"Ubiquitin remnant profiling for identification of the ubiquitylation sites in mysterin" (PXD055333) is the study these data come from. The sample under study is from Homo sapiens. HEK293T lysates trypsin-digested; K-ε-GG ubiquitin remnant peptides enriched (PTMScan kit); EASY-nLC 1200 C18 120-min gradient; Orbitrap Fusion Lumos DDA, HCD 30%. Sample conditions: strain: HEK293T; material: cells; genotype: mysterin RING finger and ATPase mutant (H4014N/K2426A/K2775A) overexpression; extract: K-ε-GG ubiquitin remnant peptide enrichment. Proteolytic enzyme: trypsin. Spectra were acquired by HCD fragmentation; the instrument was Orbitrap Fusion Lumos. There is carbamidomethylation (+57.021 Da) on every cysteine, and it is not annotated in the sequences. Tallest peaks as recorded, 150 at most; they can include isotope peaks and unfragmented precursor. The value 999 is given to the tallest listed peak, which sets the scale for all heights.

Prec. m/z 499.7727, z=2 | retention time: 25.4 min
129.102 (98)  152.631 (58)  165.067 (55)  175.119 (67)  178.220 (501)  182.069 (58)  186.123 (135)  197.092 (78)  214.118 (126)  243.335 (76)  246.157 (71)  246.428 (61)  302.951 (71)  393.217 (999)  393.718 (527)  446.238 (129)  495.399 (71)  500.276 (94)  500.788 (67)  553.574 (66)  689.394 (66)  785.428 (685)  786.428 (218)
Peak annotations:
| m/z | ion |
|---|---|
| 175.119 | y1 |
| 246.157 | y2 |
| 446.238 | y4 |
| 785.428 | y6 |
| 393.217 | y6++ |
| 214.118 | b2 |
| 197.092 | b2-NH3 |
| 186.123 | a2 |
| 393.718 | y6++ isotope |
| 786.428 | y6 isotope |
Sequence: VNPK(gg)AEAR (99%)
Elemental formula: C41H71N15O14; Calculated monoisotopic mass: 997.5305 Da; Intensity explained: 69%; Bond coverage: 4 of 7; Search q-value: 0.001; From protein: Ketosamine-3-kinase (FN3KRP, Q9HA64); Protein's organism: Homo sapiens; Precursor neutral mass: 997.531 Da